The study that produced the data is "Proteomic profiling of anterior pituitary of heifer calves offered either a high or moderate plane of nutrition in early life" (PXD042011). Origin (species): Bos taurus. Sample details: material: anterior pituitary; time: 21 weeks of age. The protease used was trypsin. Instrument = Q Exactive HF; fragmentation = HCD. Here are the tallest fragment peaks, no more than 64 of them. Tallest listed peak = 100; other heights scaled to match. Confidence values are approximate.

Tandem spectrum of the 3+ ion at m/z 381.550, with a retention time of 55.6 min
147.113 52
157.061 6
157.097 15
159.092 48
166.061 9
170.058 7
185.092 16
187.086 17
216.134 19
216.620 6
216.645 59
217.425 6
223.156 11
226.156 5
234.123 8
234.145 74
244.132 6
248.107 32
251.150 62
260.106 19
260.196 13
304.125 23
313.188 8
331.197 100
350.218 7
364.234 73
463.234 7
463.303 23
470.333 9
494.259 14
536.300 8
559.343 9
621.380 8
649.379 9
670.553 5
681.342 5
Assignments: 147.113: y1+ | 157.097: y3-H2O++ | 159.092: immonium W | 185.092: PS internal | 216.134: y2-H2O+ | 223.156: a2+ | 234.145: y2+ | 251.150: b2+ | 313.188: y3-H2O+ | 331.197: y3+ | 350.218: HLV internal | 364.234: b3+ | 463.303: b4+ | 494.259: y4+ | 536.300: HLVW internal | 649.379: b5+
What it could be:
* IHLVWYPSK	99%
Modifications: none | Molecular formula: C57H83N13O12 | Intensity explained: 68% | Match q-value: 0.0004 | From protein: Retinoic acid receptor responder (Tazarotene induced) 1 (RARRES1, Q0P5D6) | Residues: 247-255 | Protein's organism: Bos taurus | Measured neutral mass: 1141.628 Da | Residues whose order the peaks leave open: I1-H2